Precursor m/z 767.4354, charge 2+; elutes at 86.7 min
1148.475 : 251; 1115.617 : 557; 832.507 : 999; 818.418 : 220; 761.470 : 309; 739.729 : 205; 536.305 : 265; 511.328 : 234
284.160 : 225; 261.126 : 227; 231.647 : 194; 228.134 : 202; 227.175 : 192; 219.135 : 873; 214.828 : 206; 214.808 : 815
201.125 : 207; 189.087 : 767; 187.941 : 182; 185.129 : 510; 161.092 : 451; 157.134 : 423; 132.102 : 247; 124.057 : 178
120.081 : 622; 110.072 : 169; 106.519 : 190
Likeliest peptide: ALLNVIHAPDAVTSL, 99%
PTMs: none | Error: +0.0 ppm | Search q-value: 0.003
Fragment annotation:
832.507: b8
219.135: y2
189.087: int. TS
1115.617: b11
185.129: b2
161.092: int. TS-CO
157.134: a2
761.470: b7
132.102: y1
511.328: b5
201.125: y2-H2O
228.134: int. LN
227.175: int. LL
110.072: immonium H

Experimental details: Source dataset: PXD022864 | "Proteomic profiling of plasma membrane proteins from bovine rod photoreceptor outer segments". Species listed for the study: Bos taurus and Mus musculus. Sample details: material: retina serial section; section number: 3. Proteins were cut into peptides with trypsin. The peptide ions were fragmented by HCD; the mass spectrometer was Q Exactive HF.